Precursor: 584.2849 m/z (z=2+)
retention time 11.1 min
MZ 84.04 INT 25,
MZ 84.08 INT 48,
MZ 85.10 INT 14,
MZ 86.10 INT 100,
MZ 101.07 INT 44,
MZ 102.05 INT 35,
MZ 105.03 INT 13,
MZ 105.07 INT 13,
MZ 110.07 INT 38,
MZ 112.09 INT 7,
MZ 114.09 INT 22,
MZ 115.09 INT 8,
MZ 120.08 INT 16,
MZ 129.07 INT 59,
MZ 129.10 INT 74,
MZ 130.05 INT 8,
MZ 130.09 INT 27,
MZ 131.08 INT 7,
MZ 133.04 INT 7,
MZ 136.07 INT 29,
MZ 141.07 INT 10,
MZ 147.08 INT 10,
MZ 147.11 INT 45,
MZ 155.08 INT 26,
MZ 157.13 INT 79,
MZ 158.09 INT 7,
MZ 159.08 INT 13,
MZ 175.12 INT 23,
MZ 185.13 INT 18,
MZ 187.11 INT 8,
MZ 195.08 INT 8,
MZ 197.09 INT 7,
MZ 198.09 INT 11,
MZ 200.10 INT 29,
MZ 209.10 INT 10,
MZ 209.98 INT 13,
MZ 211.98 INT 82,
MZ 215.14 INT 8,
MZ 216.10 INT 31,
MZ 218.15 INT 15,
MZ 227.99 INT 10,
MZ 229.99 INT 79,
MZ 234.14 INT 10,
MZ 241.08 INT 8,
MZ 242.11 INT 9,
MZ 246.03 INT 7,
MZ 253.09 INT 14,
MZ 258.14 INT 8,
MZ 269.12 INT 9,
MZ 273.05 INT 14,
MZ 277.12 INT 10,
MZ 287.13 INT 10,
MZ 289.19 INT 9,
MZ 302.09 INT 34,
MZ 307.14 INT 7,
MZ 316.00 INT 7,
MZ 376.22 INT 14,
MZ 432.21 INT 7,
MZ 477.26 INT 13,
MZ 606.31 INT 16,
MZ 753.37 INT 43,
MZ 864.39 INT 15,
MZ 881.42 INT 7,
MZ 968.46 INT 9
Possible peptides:
#1 AGASQFETSAAK (99%)
Modified residues: none | Calculated mass: 1166.5568 Da | Bond coverage: 10 of 11 | Order taken from the database: A1-G2
Interpreted peaks:
  129.10 y1-H2O+
  129.07 b2+
  84.08 imm K-NH3
  147.11 y1+
  101.07 a2+
  753.37 y7+
  102.05 imm E
  216.10 GAS internal
  200.10 b3+
  130.09 y1-NH3+
  84.04 imm E-H2O
  120.08 imm F
  606.31 y6+
  218.15 y2+
  376.22 y4+
  477.26 y5+
  198.09 GAS-H2O internal
  287.13 b4+
  968.46 y9+
  269.12 b4-H2O+
  289.19 y3+
  432.21 y8-H2O++
  881.42 y8+

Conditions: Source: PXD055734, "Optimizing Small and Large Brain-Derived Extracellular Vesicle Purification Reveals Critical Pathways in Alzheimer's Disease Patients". The origin of the sample is Homo sapiens. Recorded for this sample: material: brain-derived extracellular vesicles (prefrontal cortex, post-mortem); clinical group: Alzheimer's disease; extract: enriched-large extracellular vesicles; brain dissociation enzyme: collagenase. Digestion enzyme: trypsin. Measured on Q Exactive (HCD).